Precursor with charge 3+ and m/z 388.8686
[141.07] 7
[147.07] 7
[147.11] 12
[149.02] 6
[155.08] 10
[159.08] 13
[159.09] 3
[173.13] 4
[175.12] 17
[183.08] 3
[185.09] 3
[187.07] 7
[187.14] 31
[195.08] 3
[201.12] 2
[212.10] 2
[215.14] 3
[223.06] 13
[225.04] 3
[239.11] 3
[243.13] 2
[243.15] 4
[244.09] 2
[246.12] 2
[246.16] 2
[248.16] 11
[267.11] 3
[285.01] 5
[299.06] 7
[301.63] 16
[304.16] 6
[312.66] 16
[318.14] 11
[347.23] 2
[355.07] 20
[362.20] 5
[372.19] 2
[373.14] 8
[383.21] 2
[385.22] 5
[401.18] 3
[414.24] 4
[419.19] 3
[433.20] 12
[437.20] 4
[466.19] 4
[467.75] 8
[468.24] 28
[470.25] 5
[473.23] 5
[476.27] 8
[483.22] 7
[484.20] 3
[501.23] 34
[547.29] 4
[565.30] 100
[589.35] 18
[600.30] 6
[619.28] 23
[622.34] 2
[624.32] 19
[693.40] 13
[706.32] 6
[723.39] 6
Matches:
#1 KNEEVPGYTK [0.99]
Modifications: none | Chemical formula: C51H81N13O18 | Theoretical neutral mass: 1163.5823 Da | Backbone bonds with an ion: 7 of 9 | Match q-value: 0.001 | Protein's organism: Mus musculus | Neutral mass: 1163.584 Da | Stretches of unproven order: K1-N2, G7-Y8
Peak identities:
| m/z | ion |
|---|---|
| 147.11 | y1 |
| 243.15 | b2 |
| 248.16 | y2 |
| 318.14 | int(PGY) |
| 372.19 | b3 |
| 373.14 | int(NEE) |
| 419.19 | int(PGYT) |
| 468.24 | y4 |
| 473.23 | a4 |
| 483.22 | b4-18 |
| 484.20 | b4-17 |
| 501.23 | b4 |
| 547.29 | y5-18 |
| 565.30 | y5 |
| 600.30 | b5 |

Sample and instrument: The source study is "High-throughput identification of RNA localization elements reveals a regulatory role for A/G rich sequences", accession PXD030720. Sample organism: Mus musculus. Sample details: material: RNA pull-down eluate from differentiated neuronal cell lysate; extract: desthiobiotinylated RNA affinity purification. Enzymatic digestion was performed using trypsin. Spectra from Q Exactive HF. Fragment peaks have been charge-reduced to 1+ wherever their charge could be determined.